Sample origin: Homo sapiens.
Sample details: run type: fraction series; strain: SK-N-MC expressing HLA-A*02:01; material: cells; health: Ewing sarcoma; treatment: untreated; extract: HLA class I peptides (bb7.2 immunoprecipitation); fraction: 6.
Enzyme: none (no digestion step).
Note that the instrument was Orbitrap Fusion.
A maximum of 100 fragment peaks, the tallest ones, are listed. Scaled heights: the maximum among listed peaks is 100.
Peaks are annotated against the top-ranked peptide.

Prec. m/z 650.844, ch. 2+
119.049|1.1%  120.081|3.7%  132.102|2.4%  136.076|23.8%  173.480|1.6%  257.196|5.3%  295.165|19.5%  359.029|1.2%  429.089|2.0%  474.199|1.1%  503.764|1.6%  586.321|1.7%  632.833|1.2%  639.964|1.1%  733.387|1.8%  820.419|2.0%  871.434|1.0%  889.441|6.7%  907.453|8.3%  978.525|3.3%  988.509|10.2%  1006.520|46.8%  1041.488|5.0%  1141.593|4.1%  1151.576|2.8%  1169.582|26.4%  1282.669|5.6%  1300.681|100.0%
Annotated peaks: y1 +L = 132.10, y2 +Y = 295.17, b6 = 586.32, b7 +F = 733.39, b8 +S = 820.42, b9 +S = 907.45, b10 +V = 1006.52, b10(2+) = 503.76, b11 +Y = 1169.58, y10-H2O = 1041.49, b9-H2O = 889.44, b10-H2O = 988.51, b11-H2O = 1151.58, a10 = 978.53, a11 = 1141.59, precursor = 1300.68, imm(F) = 120.08, imm(Y) = 136.08
Candidate: KIGEGTFSSVYL (0.99)
PTMs: none | Formula: C60H93N13O19 | Intensity explained: 93% | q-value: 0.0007 | Observed mass: 1299.673 Da | Stretches of unproven order: K1-T6